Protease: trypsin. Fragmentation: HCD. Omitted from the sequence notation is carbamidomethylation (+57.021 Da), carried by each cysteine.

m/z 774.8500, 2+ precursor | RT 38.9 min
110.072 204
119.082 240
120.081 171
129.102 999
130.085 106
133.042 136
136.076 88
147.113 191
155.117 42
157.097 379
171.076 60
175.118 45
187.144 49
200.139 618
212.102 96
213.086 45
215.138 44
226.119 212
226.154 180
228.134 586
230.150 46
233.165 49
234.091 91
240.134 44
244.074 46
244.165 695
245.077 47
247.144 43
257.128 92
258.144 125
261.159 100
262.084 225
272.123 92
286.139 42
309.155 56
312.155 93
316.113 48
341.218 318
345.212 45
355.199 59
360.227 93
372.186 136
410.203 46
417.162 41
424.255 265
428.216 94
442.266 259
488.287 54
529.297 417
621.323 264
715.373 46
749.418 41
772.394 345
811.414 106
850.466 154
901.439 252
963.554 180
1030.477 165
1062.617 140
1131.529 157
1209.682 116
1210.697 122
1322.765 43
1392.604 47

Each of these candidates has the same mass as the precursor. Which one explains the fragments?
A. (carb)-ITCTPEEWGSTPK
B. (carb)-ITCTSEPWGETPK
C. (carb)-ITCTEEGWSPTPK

C
Matched ions (b and y): 8 for A, 8 for B and 13 for C.

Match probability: 0.90
Ion assignments:
129.10,a1
130.09,y1-NH3
133.04,imm C(cam)
147.11,y1
157.10,b1
226.15,y2-H2O
230.15,a2
234.09,int TC-CO
240.13,b2-H2O
244.07,int TC-H2O
244.17,y2
258.14,b2
262.08,int TC
286.14,int SPT
316.11,int EEG
345.21,y3
417.16,int TEEG
424.26,y4-H2O
442.27,y4
529.30,y5
715.37,y6
772.39,y7
901.44,y8
1030.48,y9
1131.53,y10
1392.60,y12